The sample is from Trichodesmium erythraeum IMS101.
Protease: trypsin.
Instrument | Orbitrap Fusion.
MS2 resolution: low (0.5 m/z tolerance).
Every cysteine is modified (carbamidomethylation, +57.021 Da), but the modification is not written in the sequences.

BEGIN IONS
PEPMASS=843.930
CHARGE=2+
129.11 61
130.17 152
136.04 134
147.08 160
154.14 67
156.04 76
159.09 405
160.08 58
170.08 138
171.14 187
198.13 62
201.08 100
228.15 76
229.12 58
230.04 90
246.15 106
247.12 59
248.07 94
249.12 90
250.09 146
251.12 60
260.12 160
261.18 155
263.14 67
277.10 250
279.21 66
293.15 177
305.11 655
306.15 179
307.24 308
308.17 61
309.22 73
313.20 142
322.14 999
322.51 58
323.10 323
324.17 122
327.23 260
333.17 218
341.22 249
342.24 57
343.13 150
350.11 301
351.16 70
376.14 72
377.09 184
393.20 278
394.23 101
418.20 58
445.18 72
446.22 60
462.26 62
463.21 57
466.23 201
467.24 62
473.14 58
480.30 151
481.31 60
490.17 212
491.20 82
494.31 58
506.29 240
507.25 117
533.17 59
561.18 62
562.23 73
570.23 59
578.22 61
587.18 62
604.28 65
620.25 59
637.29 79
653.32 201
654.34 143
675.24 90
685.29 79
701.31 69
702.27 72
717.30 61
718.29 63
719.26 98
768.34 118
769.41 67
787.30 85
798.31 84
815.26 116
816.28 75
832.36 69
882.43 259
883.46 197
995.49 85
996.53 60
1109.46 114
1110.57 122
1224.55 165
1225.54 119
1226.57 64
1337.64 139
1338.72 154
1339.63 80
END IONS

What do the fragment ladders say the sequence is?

Precursor at m/z 843.930 and 2+, hence neutral mass 1685.845 Da.

y ladder from the C-terminus, baseline water + proton = 19.018:
y1 147.08: +128.06 = K/Q
y2 246.15: +99.07 = V
y3 393.20: +147.05 = F
y4 506.29: +113.09 = L/I
y5 653.32: +147.03 = F
y6 768.34: +115.02 = D
y7 882.43: +114.09 = N
y8 995.49: +113.06 = L/I
y9 1109.46: +113.97 = N
y10 1224.55: +115.09 = D
y11 1337.64: +113.09 = L/I
The gap from the last y ion to the whole peptide (MH+) is 349.21, which corresponds to a gap, perhaps W + Y

With a proton (1.007) as the starting point, the b ladder from the N-terminus reads:
b2 350.11: +349.10 = a gap, perhaps W + Y
b3 463.21: +113.10 = L/I
b4 578.22: +115.01 = D

That gives [349.10]LDNLNDFLFV(K/Q); these steps do not settle the rest. Read L as L or I.

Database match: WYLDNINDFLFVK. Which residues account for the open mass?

WY weighs 349.143, for the gap of 349.10.
Total: 1685.845 Da calculated, 1685.845 Da from the precursor.

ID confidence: 99%
Peak annotations:
- y(1)-H2O, 129.11
- immonium Y, 136.04
- y(1), 147.08
- y(2)-H2O, 228.15
- y(2), 246.15
- a(2), 322.14
- b(2), 350.11
- b(2) iso1, 351.16
- y(3)-NH3, 376.14
- y(3), 393.20
- y(3) iso1, 394.23
- b(3)-H2O, 445.18
- b(3), 463.21
- y(4), 506.29
- b(4)-NH3, 561.18
- b(4), 578.22
- y(5), 653.32
- b(5)-NH3, 675.24
- y(6), 768.34
- y(6) iso1, 769.41
- b(6)-H2O, 787.30
- y(7), 882.43
- y(8), 995.49
- y(8) iso1, 996.53
- y(9), 1109.46
- y(10), 1224.55
- y(10) iso1, 1225.54
- y(11), 1337.64